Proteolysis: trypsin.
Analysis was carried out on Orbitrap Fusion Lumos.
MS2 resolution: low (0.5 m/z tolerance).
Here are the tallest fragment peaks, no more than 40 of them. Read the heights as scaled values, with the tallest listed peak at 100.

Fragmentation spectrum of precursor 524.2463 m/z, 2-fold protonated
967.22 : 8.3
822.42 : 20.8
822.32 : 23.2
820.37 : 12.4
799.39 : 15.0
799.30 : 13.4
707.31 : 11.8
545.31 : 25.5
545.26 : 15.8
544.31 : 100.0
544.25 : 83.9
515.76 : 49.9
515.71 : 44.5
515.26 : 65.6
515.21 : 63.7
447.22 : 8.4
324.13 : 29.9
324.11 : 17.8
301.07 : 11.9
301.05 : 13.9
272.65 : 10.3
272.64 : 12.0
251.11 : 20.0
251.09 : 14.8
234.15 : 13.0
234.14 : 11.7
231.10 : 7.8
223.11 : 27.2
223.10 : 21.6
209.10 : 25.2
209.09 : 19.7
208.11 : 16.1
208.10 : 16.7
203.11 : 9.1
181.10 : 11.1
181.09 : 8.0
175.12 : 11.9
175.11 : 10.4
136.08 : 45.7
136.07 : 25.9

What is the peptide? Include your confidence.
QPDYPGSQR (near certain)

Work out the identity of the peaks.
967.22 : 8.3 [unassigned]
822.42 : 20.8 [unassigned]
822.32 : 23.2 [y7+]
820.37 : 12.4 [unassigned]
799.39 : 15.0 [unassigned]
799.30 : 13.4 [unassigned]
707.31 : 11.8 [y6+]
545.31 : 25.5 [unassigned]
545.26 : 15.8 [y5+ isotope]
544.31 : 100.0 [y5+]
544.25 : 83.9 [unassigned]
515.76 : 49.9 [unassigned]
515.71 : 44.5 [unassigned]
515.26 : 65.6 [parent-H2O++]
515.21 : 63.7 [unassigned]
447.22 : 8.4 [y4+]
324.13 : 29.9 [b3-NH3+]
324.11 : 17.8 [unassigned]
301.07 : 11.9 [unassigned]
301.05 : 13.9 [unassigned]
272.65 : 10.3 [unassigned]
272.64 : 12.0 [y5++]
251.11 : 20.0 [unassigned]
251.09 : 14.8 [unassigned]
234.15 : 13.0 [unassigned]
234.14 : 11.7 [unassigned]
231.10 : 7.8 [unassigned]
223.11 : 27.2 [unassigned]
223.10 : 21.6 [unassigned]
209.10 : 25.2 [b2-NH3+]
209.09 : 19.7 [unassigned]
208.11 : 16.1 [unassigned]
208.10 : 16.7 [b2-H2O+]
203.11 : 9.1 [unassigned]
181.10 : 11.1 [unassigned]
181.09 : 8.0 [unassigned]
175.12 : 11.9 [y1+]
175.11 : 10.4 [unassigned]
136.08 : 45.7 [imm. Y]
136.07 : 25.9 [unassigned]